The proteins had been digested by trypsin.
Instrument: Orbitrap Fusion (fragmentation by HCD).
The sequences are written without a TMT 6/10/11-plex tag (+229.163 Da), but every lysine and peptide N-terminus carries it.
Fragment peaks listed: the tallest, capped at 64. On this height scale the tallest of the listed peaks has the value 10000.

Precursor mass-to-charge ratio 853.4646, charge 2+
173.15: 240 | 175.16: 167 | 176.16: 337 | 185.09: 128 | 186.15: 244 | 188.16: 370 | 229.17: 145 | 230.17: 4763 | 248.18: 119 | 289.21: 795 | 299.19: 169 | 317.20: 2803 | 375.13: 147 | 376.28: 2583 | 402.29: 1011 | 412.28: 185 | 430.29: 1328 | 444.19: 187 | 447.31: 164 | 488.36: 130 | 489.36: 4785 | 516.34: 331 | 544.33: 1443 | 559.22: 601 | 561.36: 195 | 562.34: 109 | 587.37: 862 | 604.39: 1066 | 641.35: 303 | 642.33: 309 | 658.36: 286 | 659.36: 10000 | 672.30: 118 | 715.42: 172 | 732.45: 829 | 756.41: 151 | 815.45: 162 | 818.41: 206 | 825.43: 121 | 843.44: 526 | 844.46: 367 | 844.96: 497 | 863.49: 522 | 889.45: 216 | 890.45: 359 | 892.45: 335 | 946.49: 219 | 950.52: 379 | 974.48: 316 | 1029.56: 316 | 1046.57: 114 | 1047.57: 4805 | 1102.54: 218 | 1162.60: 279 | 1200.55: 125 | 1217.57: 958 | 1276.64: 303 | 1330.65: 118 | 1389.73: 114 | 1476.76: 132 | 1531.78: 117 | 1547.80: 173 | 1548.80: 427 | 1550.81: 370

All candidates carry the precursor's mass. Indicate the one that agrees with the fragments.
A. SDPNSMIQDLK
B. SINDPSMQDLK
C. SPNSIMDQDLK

B; SINDPSMQDLK. Ion matches (b and y): 10 for A, 20 for B and 10 for C.

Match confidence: high
Ion assignments: 185.09 = internal-PS | 230.17 = whole tag | 289.21 = a1 | 317.20 = b1 | 375.13 = internal-MQD | 376.28 = y1 | 402.29 = a2 | 412.28 = b2-H2O | 430.29 = b2 | 444.19 = internal-PSMQ | 489.36 = y2 | 516.34 = a3 | 544.33 = b3 | 559.22 = internal-PSMQD | 604.39 = y3 | 641.35 = b4-H2O | 642.33 = b4-NH3 | 659.36 = b4 | 672.30 = internal-PSMQDL | 715.42 = y4-NH3 | 732.45 = y4 | 756.41 = b5 | 815.45 = a6 | 825.43 = b6-H2O | 843.44 = b6 | 844.46 = precursor-H2O++ | 844.96 = precursor-NH3++ | 863.49 = y5 | 946.49 = a7 | 950.52 = y6 | 974.48 = b7 | 1029.56 = y7-H2O | 1047.57 = y7 | 1102.54 = b8 | 1162.60 = y8 | 1200.55 = b9-NH3 | 1217.57 = b9 | 1276.64 = y9 | 1330.65 = b10 | 1389.73 = y10